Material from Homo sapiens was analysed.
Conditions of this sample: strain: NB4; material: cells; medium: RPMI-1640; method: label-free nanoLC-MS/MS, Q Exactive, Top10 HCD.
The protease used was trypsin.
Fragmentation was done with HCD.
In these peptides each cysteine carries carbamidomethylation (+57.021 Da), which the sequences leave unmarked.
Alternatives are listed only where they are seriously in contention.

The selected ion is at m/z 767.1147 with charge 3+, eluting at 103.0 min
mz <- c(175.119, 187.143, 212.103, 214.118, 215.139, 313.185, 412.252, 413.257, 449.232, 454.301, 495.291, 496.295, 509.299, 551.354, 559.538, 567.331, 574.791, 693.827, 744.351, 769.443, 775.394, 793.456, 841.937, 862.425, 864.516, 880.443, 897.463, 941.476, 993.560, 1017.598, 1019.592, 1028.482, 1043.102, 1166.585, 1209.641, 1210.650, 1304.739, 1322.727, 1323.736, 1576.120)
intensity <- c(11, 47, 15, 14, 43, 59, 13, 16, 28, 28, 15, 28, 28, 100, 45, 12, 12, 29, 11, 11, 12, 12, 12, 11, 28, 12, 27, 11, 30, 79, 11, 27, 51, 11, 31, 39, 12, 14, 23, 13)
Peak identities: 454.301 y4; 551.354 y5; 864.516 y8; 993.560 y18^2+; 1043.102 y19^2+; 215.139 b2; 1209.641 b11; 1322.727 b12; 187.143 a2; 1210.650 b11 isotope
Ranking:
1) TLVAVERPLDDIIAQ(deam)LPPPIK (confidence 0.90)
Molecular formula: C106H179N25O31 | Precursor mass error: +1.0 ppm | Bonds covered: 7 of 20 | Protein: U3 small nucleolar RNA-associated protein 4 homolog (UTP4, Q969X6) | Protein positions: 660-680 | Protein's organism: Homo sapiens | Residues the ladder does not order: T1-L2, A4-D11, A14-L16, P18-K21